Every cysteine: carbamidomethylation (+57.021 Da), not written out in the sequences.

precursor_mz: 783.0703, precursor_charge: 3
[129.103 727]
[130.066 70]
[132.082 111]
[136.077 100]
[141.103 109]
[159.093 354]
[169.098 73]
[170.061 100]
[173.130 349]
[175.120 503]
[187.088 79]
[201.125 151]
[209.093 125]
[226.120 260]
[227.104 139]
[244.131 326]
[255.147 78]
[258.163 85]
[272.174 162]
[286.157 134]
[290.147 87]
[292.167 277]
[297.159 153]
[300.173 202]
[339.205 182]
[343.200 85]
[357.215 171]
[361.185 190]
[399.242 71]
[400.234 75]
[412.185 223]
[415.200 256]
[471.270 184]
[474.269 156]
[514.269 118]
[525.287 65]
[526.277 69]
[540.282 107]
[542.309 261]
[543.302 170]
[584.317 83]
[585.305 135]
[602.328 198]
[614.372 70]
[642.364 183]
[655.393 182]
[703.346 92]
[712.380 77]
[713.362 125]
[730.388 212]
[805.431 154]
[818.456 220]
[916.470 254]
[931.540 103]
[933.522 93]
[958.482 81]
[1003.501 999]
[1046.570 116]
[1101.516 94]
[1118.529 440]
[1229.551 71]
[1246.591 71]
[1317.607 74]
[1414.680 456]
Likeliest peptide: KDLWVYKPAQN[Deamidated]SWQQLADR
ID confidence: 0.99
Formula: C107H159N29O31
Precursor mass error: +5.7 ppm
Order not shown by the fragments: K1-D2, W4-V5, P8-A9
Matched peaks:
y8: 1003.501
y1: 175.120
y12: 1414.680
y9: 1118.529
imm(W): 159.093
b2: 244.131
internal YK: 292.167
b9-H2O 2+: 542.309
b2-H2O: 226.120
internal DLW: 415.200
y7: 916.470
internal PAQN[Deamidated]: 412.185
y6: 730.388
internal LW: 300.173
y5: 602.328
y3: 361.185
b5: 642.364
b3-H2O: 339.205
b3: 357.215
y4: 474.269
b6: 805.431
internal PAQ: 297.159
b2-NH3: 227.104
y5-NH3: 585.305
internal WV: 286.157
y6-NH3: 713.362
internal DLWV: 514.269
internal PA-CO: 141.103
imm(Y): 136.077
b7: 933.522
y2: 290.147
internal WV-CO: 258.163
y5-H2O: 584.317
y6-H2O: 712.380
internal PA: 169.098
internal LWV: 399.242
y10-NH3: 1229.551
y10: 1246.591
a5: 614.372
b4-H2O: 525.287

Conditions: The material is from Homo sapiens. Digestion of the proteins employed trypsin. Precursors were fragmented using HCD.